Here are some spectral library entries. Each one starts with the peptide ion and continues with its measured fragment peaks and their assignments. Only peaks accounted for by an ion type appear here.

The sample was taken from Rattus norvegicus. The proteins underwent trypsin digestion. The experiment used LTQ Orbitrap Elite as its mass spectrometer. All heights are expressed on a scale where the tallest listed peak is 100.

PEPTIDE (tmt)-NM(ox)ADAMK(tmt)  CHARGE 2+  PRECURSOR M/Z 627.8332
230.170	25	whole tag
316.218	15	a1
344.213	9	b1
376.276	10	y1
427.250	2	b2-CH4SO
491.248	1	b2
498.289	2	b3-CH4SO
507.316	4	y2
578.354	14	y3
595.834	100	prec-CH4SO++
613.314	13	b4-CH4SO
618.824	2	prec-H2O++
677.314	3	b4
684.349	3	b5-CH4SO
693.383	4	y4
764.417	6	y5
815.393	4	b6-CH4SO
847.453	4	y6-CH4SO
Confidence: 0.99

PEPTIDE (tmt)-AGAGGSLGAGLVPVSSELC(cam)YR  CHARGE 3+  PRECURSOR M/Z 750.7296
102.055	8	imm. E
133.043	8	imm. C(cam)
136.076	22	imm. Y
158.092	10	y1-NH3
175.119	53	y1
230.170	80	whole tag
611.301	8	y4
612.332	18	b6-H2O
630.341	32	b6
743.434	12	b7
800.444	22	b8
871.493	13	b9
914.407	24	y7
928.505	59	b10
1013.489	8	y8
1041.586	17	b11
1110.525	100	y9
Confidence: 0.99